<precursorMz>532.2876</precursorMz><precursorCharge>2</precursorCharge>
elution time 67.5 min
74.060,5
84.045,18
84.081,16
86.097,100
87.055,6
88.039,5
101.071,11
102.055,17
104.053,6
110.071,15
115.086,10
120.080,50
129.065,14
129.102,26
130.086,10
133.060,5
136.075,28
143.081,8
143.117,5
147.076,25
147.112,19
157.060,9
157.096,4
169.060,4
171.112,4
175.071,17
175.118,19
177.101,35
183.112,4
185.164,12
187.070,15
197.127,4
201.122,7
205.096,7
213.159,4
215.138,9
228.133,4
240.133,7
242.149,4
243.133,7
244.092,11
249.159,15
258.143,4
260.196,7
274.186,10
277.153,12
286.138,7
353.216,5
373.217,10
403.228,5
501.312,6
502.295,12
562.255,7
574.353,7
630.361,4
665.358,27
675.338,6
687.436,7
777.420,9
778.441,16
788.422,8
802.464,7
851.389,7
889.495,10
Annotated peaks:
147.112: y1 +K
260.196: y2 +L
574.353: y5 +NSL
687.436: y6 +L
802.464: y7 +D
889.495: y8 +S
175.071: b2 +SS
129.102: y1-H2O
130.086: y1-NH3
157.060: b2-H2O
244.092: b3-H2O
147.076: a2
84.081: imm. K-NH3
86.097: imm. L/I
87.055: imm. N
88.039: imm. D
Candidate: SSSDLNSLLK
Confidence: secure
Alternatives: n/a
Modified residues: none
Molecular formula: C44H78N12O18
Monoisotopic mass: 1062.5557 Da
Precursor mass error: +4.6 ppm
Bonds covered: 6 of 9
Protein match: Envoplakin a (evpla, A0A671YGU6)
Taxon: Sparus aurata
Precursor neutral mass: 1062.561 Da

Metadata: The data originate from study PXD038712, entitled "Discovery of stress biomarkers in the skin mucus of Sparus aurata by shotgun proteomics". The material is from Sparus aurata. Sample details: material: skin mucus; treatment: hypoxia. Protease used: trypsin. The mass spectrometer was Q Exactive.